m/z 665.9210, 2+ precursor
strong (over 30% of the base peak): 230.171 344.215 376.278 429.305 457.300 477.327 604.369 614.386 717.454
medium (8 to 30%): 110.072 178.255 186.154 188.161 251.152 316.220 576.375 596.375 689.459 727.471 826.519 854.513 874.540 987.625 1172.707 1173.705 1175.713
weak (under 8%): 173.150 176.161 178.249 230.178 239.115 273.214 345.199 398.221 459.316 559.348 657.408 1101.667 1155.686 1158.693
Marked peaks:
- y1, 376.28
- y2, 477.33
- y3, 614.39
- y4, 727.47
- y5, 874.54
- y6, 987.63
- b1, 344.22
- b2, 457.30
- b3, 604.37
- b4, 717.45
- b5, 854.51
- y2-H2O, 459.32
- y3-H2O, 596.38
- a1, 316.22
- a2, 429.31
- a3, 576.38
- a4, 689.46
- a5, 826.52
- precursor-NH3(2+), 657.41
- int. HT, 239.12
- int. LH, 251.15
- int. FLH, 398.22
- Imm-H, 110.07
- intact tag, 230.17
Possible identities:
1. [TMT6plex]-NLFLHTK[TMT6plex] [0.99]
Modifications: a TMT 6/10/11-plex tag on the N-terminus and a TMT 6/10/11-plex tag on K7
Error: +7.5 ppm
Matched intensity: 85%
Backbone bonds with an ion: 6 of 6
Protein match: Methyl-accepting chemotaxis sensory transducer (Dhaf_2177, B8FSK0)
Location: 453-459
Protein's organism: Desulfitobacterium hafniense
Observed mass: 1329.827 Da

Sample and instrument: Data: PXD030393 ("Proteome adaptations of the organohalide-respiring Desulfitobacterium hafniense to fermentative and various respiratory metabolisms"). The sample was sourced from Desulfitobacterium hafniense DCB-2. Conditions of this sample: strain: DCB-2; material: cells; extract: OFF-Gel peptide fraction; fraction: 12. The protein sample was treated with trypsin for digestion. Tandem mass spectra were obtained on Orbitrap Fusion Lumos by means of HCD fragmentation.